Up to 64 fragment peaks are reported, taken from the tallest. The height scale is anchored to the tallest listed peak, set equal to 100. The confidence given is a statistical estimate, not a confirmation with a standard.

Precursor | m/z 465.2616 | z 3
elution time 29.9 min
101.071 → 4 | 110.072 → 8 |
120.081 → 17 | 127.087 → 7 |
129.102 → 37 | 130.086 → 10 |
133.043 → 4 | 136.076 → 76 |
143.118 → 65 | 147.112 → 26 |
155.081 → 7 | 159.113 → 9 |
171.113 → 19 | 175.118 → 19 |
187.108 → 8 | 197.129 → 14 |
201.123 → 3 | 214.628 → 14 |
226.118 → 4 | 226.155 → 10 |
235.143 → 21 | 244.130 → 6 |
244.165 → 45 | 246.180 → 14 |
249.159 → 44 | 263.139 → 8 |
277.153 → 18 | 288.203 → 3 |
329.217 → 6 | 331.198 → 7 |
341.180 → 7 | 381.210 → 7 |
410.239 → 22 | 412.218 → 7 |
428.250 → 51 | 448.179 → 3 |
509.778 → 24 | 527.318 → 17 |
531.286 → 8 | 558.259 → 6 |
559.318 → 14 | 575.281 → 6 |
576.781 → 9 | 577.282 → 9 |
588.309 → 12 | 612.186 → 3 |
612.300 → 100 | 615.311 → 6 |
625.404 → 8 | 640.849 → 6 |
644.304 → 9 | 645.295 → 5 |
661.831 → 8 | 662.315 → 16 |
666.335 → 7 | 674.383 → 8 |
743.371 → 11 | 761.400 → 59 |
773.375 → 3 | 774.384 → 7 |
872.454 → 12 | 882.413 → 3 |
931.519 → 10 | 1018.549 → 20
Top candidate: IYVSGISGNKEVK 0.99
Modifications: none
Calculated mass: 1392.7613 Da
Mass error: +1.2 ppm
Intensity explained: 31%
Cleavages seen: 8 of 12
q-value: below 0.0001
Observed mass: 1392.763 Da
Order not shown by the fragments: G5-I6, G8-E11
Fragment matches:
101.071 → 4 = ? | 110.072 → 8 = ? |
120.081 → 17 = ? | 127.087 → 7 = ? |
129.102 → 37 = y1-18 | 130.086 → 10 = y1-17 |
133.043 → 4 = ? | 136.076 → 76 = Imm-Y |
143.118 → 65 = ? | 147.112 → 26 = y1 |
155.081 → 7 = ? | 159.113 → 9 = ? |
171.113 → 19 = ? | 175.118 → 19 = ? |
187.108 → 8 = ? | 197.129 → 14 = ? |
201.123 → 3 = ? | 214.628 → 14 = ? |
226.118 → 4 = int(VSG-18) | 226.155 → 10 = ? |
235.143 → 21 = ? | 244.130 → 6 = int(VSG) |
244.165 → 45 = ? | 246.180 → 14 = y2 |
249.159 → 44 = a2 | 263.139 → 8 = ? |
277.153 → 18 = b2 | 288.203 → 3 = ? |
329.217 → 6 = ? | 331.198 → 7 = ? |
341.180 → 7 = ? | 381.210 → 7 = y7^2+ |
410.239 → 22 = ? | 412.218 → 7 = ? |
428.250 → 51 = ? | 448.179 → 3 = ? |
509.778 → 24 = y10^2+ | 527.318 → 17 = ? |
531.286 → 8 = ? | 558.259 → 6 = ? |
559.318 → 14 = y11^2+ | 575.281 → 6 = ? |
576.781 → 9 = ? | 577.282 → 9 = ? |
588.309 → 12 = ? | 612.186 → 3 = ? |
612.300 → 100 = ? | 615.311 → 6 = ? |
625.404 → 8 = ? | 640.849 → 6 = y12^2+ |
644.304 → 9 = ? | 645.295 → 5 = ? |
661.831 → 8 = ? | 662.315 → 16 = ? |
666.335 → 7 = ? | 674.383 → 8 = y6 |
743.371 → 11 = ? | 761.400 → 59 = ? |
773.375 → 3 = ? | 774.384 → 7 = ? |
872.454 → 12 = ? | 882.413 → 3 = ? |
931.519 → 10 = y9 | 1018.549 → 20 = y10

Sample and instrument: Sampled organism(s): Nasonia vitripennis. Digest: trypsin. Recorded on Q Exactive HF.